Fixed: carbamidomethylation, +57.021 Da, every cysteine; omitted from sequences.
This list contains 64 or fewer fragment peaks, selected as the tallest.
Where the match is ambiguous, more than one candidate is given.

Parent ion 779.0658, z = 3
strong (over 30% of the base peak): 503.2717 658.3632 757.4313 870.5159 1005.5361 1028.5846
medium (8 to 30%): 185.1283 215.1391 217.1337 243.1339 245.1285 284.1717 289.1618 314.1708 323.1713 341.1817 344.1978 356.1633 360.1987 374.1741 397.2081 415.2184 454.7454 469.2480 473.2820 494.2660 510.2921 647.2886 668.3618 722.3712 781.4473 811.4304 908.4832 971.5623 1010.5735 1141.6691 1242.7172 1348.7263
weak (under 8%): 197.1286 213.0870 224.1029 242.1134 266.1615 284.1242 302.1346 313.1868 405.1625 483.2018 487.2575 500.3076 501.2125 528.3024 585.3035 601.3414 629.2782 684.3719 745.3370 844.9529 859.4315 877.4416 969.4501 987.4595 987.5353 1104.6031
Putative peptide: EIMLCPGSVPFVPPGIEIDHK
Match confidence: 99%
Other possibilities: none
PTMs: only the fixed ones
Monoisotopic mass: 2334.1752 Da
Explained intensity: 42%
Bond coverage: 10 of 20
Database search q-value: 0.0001
From protein: Dihydrolipoyl dehydrogenase (lpdA, P72740)
Taxon: Synechocystis sp.
Order not fixed by the main ion series: E1-I2, P6-V9, P10-F11, G15-D19, H20-K21
Interpreted peaks: 215.1391 -> a2; 224.1029 -> PGS-18 internal; 242.1134 -> PGS internal; 243.1339 -> b2; 266.1615 -> y2-18; 284.1717 -> y2; 341.1817 -> PGSV internal; 344.1978 -> VPF internal; 356.1633 -> b3-18; 374.1741 -> b3; 397.2081 -> PGIE internal; 405.1625 -> MLC internal; 454.7454 -> y8^2+; 469.2480 -> b4-18; 487.2575 -> b4; 503.2717 -> y9^2+; 510.2921 -> PGIEI internal; 585.3035 -> PGSVPF internal; 629.2782 -> b5-18; 647.2886 -> b5; 811.4304 -> y7; 844.9529 -> y16^2+; 908.4832 -> y8; 969.4501 -> b9-18; 987.4595 -> b9; 1005.5361 -> y9; 1104.6031 -> y10; 1348.7263 -> y12
Another precursor seems to contribute: LAETLGTLVGQLAGGR [z=2] - 185.1283 -> b2; 289.1618 -> y3; 314.1708 -> b3; 360.1987 -> y4; 415.2184 -> b4; 473.2820 -> y5; 528.3024 -> b5; 601.3414 -> y6; 658.3632 -> y7; 757.4313 -> y8; 870.5159 -> y9; 971.5623 -> y10; 1028.5846 -> y11; 1141.6691 -> y12; 1242.7172 -> y13

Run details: Organism(s): Synechocystis sp. PCC 6803 substr. GT-I. Recorded for this sample: strain: PCC 6803 substrain GT-I; material: cells; medium: BG-11; setting: turbidostat photobioreactor, artificial day-night light regime, 7% CO2. Protein cleavage by trypsin. Fragmentation by HCD; spectra measured on Q Exactive HF.